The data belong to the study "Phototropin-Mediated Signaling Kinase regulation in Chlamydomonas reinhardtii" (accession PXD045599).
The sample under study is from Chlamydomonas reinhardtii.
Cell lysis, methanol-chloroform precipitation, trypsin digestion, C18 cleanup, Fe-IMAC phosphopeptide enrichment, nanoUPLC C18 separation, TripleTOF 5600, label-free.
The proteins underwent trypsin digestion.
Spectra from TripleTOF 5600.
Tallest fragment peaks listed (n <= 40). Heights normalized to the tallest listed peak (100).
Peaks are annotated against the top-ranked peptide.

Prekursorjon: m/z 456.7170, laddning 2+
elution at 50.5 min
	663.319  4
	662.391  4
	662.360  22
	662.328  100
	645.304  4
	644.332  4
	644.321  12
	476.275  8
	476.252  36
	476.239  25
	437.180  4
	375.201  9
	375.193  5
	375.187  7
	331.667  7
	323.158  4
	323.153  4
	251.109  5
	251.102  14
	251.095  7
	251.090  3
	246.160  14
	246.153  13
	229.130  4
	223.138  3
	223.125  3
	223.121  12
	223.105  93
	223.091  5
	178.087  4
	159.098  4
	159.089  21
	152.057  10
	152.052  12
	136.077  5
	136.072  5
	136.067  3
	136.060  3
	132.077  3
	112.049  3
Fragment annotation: y2+ (246.15) | y3+ (375.20) | y4+ (476.25) | y5+ (662.33) | y5++ (331.67) | b2+ (251.10) | b3+ (437.18) | y2-NH3+ (229.13) | y5-H2O+ (644.32) | y5-NH3+ (645.30) | y5-NH3++ (323.15) | a2+ (223.11) | imm Y (136.08)
Top candidate: SYWTEAR - high, 95%
PTMs: none | Theoretical neutral mass: 911.4137 Da | Mass error: +6.3 ppm | Explained intensity: 60% | Bonds covered: 4 of 6 | From protein: Oxygen-evolving enhancer protein 3, chloroplastic (PSBQ, P12852) | Observed mass: 911.419 Da | Stretches of unproven order: S1-Y2, A6-R7